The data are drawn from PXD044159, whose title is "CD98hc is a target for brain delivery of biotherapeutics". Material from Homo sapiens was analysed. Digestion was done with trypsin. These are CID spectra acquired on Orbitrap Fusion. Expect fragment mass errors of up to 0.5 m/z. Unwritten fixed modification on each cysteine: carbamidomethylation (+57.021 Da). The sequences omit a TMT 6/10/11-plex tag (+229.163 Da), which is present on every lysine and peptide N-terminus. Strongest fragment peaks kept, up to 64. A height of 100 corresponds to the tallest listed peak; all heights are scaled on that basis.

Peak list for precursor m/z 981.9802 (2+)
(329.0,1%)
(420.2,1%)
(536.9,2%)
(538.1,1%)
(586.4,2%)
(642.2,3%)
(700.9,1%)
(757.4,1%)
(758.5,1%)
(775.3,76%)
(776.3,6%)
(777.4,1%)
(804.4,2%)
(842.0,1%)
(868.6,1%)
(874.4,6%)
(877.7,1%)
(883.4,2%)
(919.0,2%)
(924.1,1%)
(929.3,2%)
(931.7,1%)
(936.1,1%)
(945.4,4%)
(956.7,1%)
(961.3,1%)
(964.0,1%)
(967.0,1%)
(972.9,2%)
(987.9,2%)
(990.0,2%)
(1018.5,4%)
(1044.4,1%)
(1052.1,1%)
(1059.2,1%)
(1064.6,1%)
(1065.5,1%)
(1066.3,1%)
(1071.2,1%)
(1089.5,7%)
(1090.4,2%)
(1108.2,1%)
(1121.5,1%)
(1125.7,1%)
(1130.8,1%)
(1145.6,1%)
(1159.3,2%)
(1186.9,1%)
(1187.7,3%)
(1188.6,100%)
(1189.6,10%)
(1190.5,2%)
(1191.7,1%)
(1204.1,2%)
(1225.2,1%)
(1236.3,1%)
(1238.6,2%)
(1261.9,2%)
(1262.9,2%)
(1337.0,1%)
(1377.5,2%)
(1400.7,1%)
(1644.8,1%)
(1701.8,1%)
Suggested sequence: VSGISMDVAVPEETGQD
Probability: 0.99
Modifications: only the fixed ones
Elemental formula: C79[13C]4H136N19[15N]O32S
Theoretical neutral mass: 1961.9455 Da
Precursor error: +0.2 ppm
Cleavages seen: 5 of 16
Residues whose order the peaks leave open: V1-I4, S5-M6, D7-V8, P11-D17
Fragment annotation: 775.3 -> y7, 776.3 -> y7 iso1, 874.4 -> y8, 945.4 -> y9, 1018.5 -> b8, 1089.5 -> b9, 1090.4 -> b9 iso1, 1159.3 -> y11, 1188.6 -> b10, 1189.6 -> b10 iso1, 1377.5 -> y13